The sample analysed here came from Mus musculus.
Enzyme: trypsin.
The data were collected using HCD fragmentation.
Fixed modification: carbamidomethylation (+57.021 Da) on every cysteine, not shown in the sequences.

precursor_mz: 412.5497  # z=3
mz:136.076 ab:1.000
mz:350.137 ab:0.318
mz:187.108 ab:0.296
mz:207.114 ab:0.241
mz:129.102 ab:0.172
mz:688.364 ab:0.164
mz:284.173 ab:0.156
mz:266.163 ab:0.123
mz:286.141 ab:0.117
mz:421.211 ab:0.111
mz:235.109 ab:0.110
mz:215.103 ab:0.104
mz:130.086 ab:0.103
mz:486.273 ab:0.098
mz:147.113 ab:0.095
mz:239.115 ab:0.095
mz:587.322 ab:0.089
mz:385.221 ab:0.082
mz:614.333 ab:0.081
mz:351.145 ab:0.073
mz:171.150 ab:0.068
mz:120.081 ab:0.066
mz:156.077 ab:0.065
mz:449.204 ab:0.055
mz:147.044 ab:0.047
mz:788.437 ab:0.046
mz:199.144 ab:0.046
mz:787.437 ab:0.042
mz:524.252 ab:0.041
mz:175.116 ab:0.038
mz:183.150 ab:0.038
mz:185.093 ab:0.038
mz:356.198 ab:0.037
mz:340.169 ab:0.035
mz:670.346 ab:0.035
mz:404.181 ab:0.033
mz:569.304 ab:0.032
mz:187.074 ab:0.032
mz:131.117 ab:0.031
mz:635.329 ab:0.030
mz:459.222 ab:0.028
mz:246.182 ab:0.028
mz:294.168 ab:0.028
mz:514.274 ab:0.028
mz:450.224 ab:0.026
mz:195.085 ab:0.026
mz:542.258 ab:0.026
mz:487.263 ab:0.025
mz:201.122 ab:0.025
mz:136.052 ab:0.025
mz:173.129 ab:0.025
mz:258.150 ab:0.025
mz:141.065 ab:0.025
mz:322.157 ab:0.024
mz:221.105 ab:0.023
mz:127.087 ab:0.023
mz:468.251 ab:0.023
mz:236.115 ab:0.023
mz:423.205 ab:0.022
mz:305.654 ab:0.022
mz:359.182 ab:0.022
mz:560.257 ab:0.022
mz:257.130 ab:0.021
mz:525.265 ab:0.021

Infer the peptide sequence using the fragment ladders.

The precursor at m/z 412.5497 with charge 3+ has a neutral mass of 1234.627 Da.

y ions: C-terminus first, starting mass water plus a proton (19.018):
y1 147.113: +128.095 = K
y2 284.173: +137.060 = H
y3 385.221: +101.048 = T
y4 486.273: +101.052 = T
y5 587.322: +101.049 = T
y6 688.364: +101.042 = T
y7 787.437: +99.073 = V
Subtracting the last y ion from MH+: 448.20 = a stretch of undetermined residues

In the b series, reading runs from the N-terminus and begins at a proton (1.007):
b2 235.109: +234.102 = possibly A + Y, or F + S, or H + P (order not shown)
b3 350.137: +115.028 = D
b4 449.204: +99.067 = V

Combined: <234.102>DVVTTTTHK. These steps give only the mass of each gap.

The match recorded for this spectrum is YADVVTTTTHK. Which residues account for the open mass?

The gap of 234.102 is YA, calculated 234.100.
The whole peptide comes to 1234.619 Da, against 1234.627 measured.

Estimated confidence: 99%
Labelled peaks: y1-H2O 129.10, y1-NH3 130.09, Y immonium 136.08, y1 147.11, VV-CO internal 171.15, AD internal 187.07, DV-CO internal 187.11, VV internal 199.14, a2 207.11, DV internal 215.10, TH-H2O internal 221.11, b2 235.11, TH internal 239.12, y2-H2O 266.16, y2 284.17, ADV internal 286.14, y5^2+ 294.17, b3 350.14, y3 385.22, a4 421.21, b4 449.20, y4-H2O 468.25, y4 486.27, y5-H2O 569.30, y5 587.32, y6-H2O 670.35, y6 688.36, y7 787.44